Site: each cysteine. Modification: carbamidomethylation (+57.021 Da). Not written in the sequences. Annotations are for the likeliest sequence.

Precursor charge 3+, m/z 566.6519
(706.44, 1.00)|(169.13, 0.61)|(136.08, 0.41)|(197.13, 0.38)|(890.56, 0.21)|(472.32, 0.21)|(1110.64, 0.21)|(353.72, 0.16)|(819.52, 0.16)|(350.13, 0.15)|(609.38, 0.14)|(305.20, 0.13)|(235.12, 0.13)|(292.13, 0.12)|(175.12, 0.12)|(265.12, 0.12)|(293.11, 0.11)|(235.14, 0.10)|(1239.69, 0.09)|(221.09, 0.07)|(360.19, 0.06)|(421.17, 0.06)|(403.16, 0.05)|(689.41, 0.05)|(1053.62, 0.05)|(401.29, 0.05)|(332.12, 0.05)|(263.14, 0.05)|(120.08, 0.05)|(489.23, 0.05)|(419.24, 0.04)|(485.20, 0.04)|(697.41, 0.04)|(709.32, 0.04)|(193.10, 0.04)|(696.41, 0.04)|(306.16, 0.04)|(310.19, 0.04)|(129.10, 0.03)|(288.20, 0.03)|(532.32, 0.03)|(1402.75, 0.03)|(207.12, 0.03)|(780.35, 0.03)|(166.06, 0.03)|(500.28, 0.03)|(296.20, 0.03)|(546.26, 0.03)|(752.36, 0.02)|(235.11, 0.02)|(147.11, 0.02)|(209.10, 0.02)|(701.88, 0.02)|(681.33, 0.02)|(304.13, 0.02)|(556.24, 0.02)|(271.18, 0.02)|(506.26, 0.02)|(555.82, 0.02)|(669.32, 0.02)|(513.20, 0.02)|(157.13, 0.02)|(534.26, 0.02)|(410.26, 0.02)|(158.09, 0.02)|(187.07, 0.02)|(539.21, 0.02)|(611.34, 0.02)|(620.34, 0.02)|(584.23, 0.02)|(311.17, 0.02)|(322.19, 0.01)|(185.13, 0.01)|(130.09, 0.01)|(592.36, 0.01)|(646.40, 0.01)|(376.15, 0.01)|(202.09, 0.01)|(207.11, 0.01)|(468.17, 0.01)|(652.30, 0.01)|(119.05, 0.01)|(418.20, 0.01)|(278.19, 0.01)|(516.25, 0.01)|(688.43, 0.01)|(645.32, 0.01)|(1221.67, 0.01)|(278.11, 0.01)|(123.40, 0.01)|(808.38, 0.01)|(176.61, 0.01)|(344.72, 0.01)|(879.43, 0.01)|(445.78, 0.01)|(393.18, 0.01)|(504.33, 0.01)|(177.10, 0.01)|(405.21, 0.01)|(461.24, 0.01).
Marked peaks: y1 = 175.12 | y2 = 288.20 | y3 = 401.29 | y4 = 472.32 | y5 = 609.38 | y5^2 = 305.20 | y6 = 706.44 | y6^2 = 353.72 | y7 = 819.52 | y7^2 = 410.26 | y8 = 890.56 | y8^2 = 445.78 | y9 = 1053.62 | y10 = 1110.64 | y10^2 = 555.82 | y11 = 1239.69 | y11^2 = 620.34 | y12 = 1402.75 | y12^2 = 701.88 | b2 = 197.13 | b3 = 296.20 | b6 = 645.32 | b7 = 808.38 | b8 = 879.43 | y1-17 = 158.09 | y2-17 = 271.18 | y5-17 = 592.36 | y6-17 = 689.41 | y11-18 = 1221.67 | y11-18^2 = 611.34 | b3-18 = 278.19 | a2 = 169.13 | internal AL-28 = 157.13 | internal AL = 185.13 | internal EG = 187.07 | internal GY-28 = 193.10 | internal YA-28 = 207.11 | internal PH-28 = 207.12 | internal HA = 209.10 | internal GY = 221.09 | internal YA = 235.11 | internal PH = 235.12 | internal VY-28 = 235.14 | internal VY = 263.14 | internal YE-28 = 265.12 | internal GYA = 292.13 | internal YE = 293.11 | internal PHA = 306.16 | internal HAI = 322.19 | internal YEG-18 = 332.12 | internal YEG = 350.13 | internal PVY = 360.19 | internal GYAL = 405.21 | internal ALPH = 419.24 | internal EGYA = 421.17 | internal PVYE = 489.23 | internal YEGY = 513.20 | internal PHAIL = 532.32 | internal PVYEG = 546.26 | internal PVYEGY = 709.32 | Imm-Y = 136.08
Assignment: VPVYEGYALPHAILR
Probability correct: 99%
Modified residues: none
Molecular formula: C81H124N20O20
Monoisotopic mass: 1696.9301 Da
Error: +2.2 ppm

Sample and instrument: Conditions of this sample: organism: Pleuromamma xiphias; material: whole body (single copepod); setting: open ocean, subtropical Atlantic, plankton tow. For digestion, trypsin was used. Fragmentation was carried out by HCD, with Q Exactive as the instrument.